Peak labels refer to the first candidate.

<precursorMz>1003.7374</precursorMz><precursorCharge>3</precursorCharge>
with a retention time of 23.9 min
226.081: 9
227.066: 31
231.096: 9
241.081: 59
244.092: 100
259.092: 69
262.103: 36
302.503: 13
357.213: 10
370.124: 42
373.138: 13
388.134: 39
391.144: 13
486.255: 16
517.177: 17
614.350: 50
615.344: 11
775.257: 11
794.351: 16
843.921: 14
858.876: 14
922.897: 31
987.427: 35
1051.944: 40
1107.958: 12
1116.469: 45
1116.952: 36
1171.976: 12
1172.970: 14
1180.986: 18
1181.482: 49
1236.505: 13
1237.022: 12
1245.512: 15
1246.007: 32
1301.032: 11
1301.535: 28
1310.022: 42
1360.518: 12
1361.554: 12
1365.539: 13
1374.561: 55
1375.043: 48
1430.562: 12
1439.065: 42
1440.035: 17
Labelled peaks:
m/z 231.10: int(EE-CO)
m/z 241.08: int(EE-H2O)
m/z 244.09: y2-H2O
m/z 259.09: int(EE)
m/z 262.10: y2
m/z 357.21: b3
m/z 370.12: int(EEE-H2O)
m/z 373.14: y3-H2O
m/z 388.13: int(EEE)
m/z 391.14: y3
m/z 486.26: b4
m/z 517.18: int(EEEE)
m/z 614.35: b5
m/z 794.35: b14^2
m/z 858.88: b15^2
m/z 922.90: b16^2
m/z 987.43: b17^2
m/z 1051.94: b18^2
m/z 1107.96: b19-NH3^2
m/z 1116.47: b19^2
m/z 1171.98: b20-H2O^2
m/z 1180.99: b20^2
m/z 1181.48: b20^2 13C
m/z 1236.51: b21-H2O^2
m/z 1245.51: b21^2
m/z 1246.01: b21^2 13C
m/z 1301.03: b22-H2O^2
m/z 1301.54: b22-NH3^2
m/z 1310.02: b22^2
m/z 1365.54: b23-H2O^2
m/z 1374.56: b23^2
m/z 1430.56: b24-NH3^2
m/z 1439.07: b24^2
Proposed peptide: KVEEKPESTGEEEDEQEEEEEEEEN (0.99)
Molecular formula: C119H181N29O62; Calculated mass: 3008.1902 Da; Intensity explained: 81%; Backbone bonds with an ion: 14 of 24; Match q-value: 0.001; Protein match: High mobility group protein I (A0A7M7PZQ4); Precursor neutral mass: 3008.190 Da

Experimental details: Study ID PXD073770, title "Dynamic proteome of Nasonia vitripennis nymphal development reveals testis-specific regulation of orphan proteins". The specimen is from Nasonia vitripennis. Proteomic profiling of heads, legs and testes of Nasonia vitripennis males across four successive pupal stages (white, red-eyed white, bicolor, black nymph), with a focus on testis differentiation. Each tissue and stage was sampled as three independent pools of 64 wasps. The digest was prepared with trypsin. Acquired on Q Exactive HF.